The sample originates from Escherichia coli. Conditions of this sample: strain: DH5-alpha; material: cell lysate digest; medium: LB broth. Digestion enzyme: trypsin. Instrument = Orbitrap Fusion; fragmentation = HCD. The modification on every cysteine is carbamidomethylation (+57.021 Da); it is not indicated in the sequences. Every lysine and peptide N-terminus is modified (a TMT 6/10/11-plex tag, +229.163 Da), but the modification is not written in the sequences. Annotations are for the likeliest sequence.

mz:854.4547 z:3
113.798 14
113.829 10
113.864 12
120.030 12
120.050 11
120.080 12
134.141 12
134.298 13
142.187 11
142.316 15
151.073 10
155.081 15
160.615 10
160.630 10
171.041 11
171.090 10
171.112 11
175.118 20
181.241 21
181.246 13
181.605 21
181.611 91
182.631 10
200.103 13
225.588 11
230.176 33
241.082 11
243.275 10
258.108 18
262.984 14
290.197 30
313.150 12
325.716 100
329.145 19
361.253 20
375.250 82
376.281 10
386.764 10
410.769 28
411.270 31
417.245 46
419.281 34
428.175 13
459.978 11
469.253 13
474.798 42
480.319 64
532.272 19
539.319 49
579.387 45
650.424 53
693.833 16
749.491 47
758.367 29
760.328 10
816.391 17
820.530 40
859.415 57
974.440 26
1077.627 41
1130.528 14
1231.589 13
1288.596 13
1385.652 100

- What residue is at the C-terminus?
  R (arginine).

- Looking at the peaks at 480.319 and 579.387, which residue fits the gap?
  The separation is 99.068, consistent with valine (V) at residue mass 99.068.

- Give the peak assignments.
  175.12 [y1], 417.25 [y3], 532.27 [y4], 758.37 [y6], 859.42 [y7], 974.44 [y8], 1130.53 [y10], 1231.59 [y11], 1288.60 [y12], 1385.65 [y13], 480.32 [b2], 579.39 [b3], 290.20 [b3++], 650.42 [b4], 325.72 [b4++], 749.49 [b5], 375.25 [b5++], 820.53 [b6], 410.77 [b6++], 474.80 [b7++], 1077.63 [b8], 539.32 [b8++], 155.08 [int PG], 171.11 [int VA], 200.10 [int AQ], 258.11 [int QE], 313.15 [int PGTG], 329.15 [int AQE]

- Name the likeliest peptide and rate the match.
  {"IHVAVAQEVPGTGVDTPEDLER": "near certain, 99%"}

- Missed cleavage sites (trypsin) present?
  No missed cleavages.

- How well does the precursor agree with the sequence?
  theoretical_mz=854.4518; error=+3.4 ppm.